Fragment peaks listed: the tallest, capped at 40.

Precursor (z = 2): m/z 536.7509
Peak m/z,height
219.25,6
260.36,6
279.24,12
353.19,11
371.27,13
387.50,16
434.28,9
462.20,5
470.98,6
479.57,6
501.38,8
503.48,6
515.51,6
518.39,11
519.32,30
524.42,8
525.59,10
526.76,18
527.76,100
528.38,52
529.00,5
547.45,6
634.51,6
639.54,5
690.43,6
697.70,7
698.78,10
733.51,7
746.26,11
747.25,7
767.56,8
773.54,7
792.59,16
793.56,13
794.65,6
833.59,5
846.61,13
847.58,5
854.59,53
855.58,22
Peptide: AFSGYLGDDK (prob. 0.98)
Mods: none
Formula: C48H69N11O17
Neutral mass: 1071.487 Da
Fragment annotation: y4 (434.28) | y5 (547.45) | y7 (767.56) | y8 (854.59) | y9^2 (501.38) | b2 (219.25) | b6 (639.54) | precursor-H2O^2 (527.76) | y8+i (855.58)

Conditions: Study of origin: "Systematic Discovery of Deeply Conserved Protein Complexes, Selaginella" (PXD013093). The origin of the sample is Selaginella moellendorffii. Conditions of this sample: run type: fraction series; material: green tissue; extract: native protein extract, size exclusion chromatography; fraction: SEC fraction 20. Protease: trypsin. MS/MS acquired on Orbitrap Fusion Lumos. Low-resolution MS/MS; allow 0.5 m/z on fragment masses.